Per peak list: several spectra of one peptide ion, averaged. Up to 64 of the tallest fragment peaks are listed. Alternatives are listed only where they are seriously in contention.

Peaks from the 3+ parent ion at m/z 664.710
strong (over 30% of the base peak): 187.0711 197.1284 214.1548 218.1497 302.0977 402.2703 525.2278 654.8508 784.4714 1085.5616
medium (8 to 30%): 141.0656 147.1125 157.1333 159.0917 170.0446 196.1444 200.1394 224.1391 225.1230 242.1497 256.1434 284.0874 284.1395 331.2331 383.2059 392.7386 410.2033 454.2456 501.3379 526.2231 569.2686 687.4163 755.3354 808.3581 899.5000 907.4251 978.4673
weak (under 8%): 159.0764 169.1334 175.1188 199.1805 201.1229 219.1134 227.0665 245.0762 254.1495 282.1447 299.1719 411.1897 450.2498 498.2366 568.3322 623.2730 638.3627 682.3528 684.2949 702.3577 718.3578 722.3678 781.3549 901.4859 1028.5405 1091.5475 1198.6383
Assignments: 147.1125 = y1 +K, 218.1497 = y2 +A, 331.2331 = y3 +I, 402.2703 = y4 +A, 501.3379 = y5 +V, 687.4163 = y6 +W, 784.4714 = y7 +P, 392.7386 = y7 2+, 899.5000 = y8 +D, 450.2498 = y8 2+, 1028.5405 = y9 +E, 1085.5616 = y10 +G, 1198.6383 = y11 +L, 200.1394 = y2-H2O, 201.1229 = y2-NH3, 654.8508 = y12-H2O 2+, 284.0874 = GED-H2O internal, 299.1719 = QLG internal, 302.0977 = GED internal, 383.2059 = PWV internal, 454.2456 = PWVA internal, 498.2366 = DPWV internal, 638.3627 = PWVAIA internal, 159.0917 = imm(W)
Likeliest peptide: VSLGLK(+68.03)QLGEDPWVAIAK [near certain]
Calculated mass: 1991.1092 Da
Intensity explained: 50%
Cleavages seen: 11 of 17
Protein: Small ribosomal subunit protein bS1 (rpsA, P0AG67)
Protein's organism: Escherichia coli
Order taken from the database: V1-Q7

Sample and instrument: The sample was prepared from Escherichia coli. Dissociation method: HCD.